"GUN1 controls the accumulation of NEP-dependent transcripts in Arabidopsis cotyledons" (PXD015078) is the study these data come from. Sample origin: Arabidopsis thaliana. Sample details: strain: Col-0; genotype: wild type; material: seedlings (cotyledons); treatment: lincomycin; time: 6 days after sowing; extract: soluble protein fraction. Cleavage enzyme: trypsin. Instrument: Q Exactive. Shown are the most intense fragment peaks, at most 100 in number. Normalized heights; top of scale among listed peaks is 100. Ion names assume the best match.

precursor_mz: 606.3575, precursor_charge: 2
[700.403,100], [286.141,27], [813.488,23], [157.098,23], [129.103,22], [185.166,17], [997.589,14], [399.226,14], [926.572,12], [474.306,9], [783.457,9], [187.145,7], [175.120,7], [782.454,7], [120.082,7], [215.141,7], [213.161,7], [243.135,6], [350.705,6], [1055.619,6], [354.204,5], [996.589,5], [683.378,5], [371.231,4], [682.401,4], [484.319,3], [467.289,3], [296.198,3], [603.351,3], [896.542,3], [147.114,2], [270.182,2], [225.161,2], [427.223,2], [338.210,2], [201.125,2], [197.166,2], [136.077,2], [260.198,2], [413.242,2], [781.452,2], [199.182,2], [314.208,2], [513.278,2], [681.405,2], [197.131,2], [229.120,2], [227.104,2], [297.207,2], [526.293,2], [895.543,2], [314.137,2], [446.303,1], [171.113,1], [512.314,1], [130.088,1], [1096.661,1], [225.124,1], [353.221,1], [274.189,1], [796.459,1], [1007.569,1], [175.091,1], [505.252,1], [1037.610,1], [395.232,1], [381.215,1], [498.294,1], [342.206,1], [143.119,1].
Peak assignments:
175.120 → y_1 +R
274.189 → y_2 +V
474.306 → y_4 +SL
603.351 → y_5 +E
700.403 → y_6 +P
350.705 → y_6²⁺
813.488 → y_7 +L
926.572 → y_8 +L
1055.619 → y_9 +E
157.098 → b_2 +GV
286.141 → b_3 +E
399.226 → b_4 +L
512.314 → b_5 +L
683.378 → y_6-NH3
796.459 → y_7-NH3
1037.610 → y_9-H2O
381.215 → b_4-H2O
129.103 → a_2
371.231 → a_4
484.319 → a_5
185.166 → LV-CO internal
201.125 → SL internal
213.161 → LV internal
215.141 → EL-CO internal
225.124 → EL-H2O internal
227.104 → PE internal
229.120 → VE internal
243.135 → EL internal
314.137 → PES internal
342.206 → VEL internal
427.223 → LPES internal
526.293 → PESLV internal
Possible peptides: {"GVELLPESLVR": "99%"}
Mods: none; Chemical formula: C54H94N14O17; Calculated mass: 1210.6921 Da; Protein match: At5g10830 (At5g10830, Q9LEV6); Residues: 223-233; Stretches of unproven order: G1-V2, S8-L9